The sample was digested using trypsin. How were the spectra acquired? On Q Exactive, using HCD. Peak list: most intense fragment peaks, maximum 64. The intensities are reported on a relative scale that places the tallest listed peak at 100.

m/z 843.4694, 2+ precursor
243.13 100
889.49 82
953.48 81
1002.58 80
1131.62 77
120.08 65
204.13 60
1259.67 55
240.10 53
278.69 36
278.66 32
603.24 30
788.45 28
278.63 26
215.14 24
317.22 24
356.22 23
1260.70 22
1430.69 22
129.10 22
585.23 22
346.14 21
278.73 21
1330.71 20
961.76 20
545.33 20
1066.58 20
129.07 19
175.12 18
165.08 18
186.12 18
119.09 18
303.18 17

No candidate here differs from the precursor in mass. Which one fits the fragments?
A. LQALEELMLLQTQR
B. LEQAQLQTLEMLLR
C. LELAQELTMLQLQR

C: LELAQELTMLQLQR. b and y ions that find a matching peak: 5 for A, 2 for B and 10 for C.

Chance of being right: 0.99
Fragment ions:
| m/z | ion |
|---|---|
| 175.12 | y1 |
| 215.14 | a2 |
| 243.13 | b2 |
| 303.18 | y2 |
| 356.22 | b3 |
| 788.45 | y6 |
| 889.49 | y7 |
| 1002.58 | y8 |
| 1131.62 | y9 |
| 1259.67 | y10 |
| 1330.71 | y11 |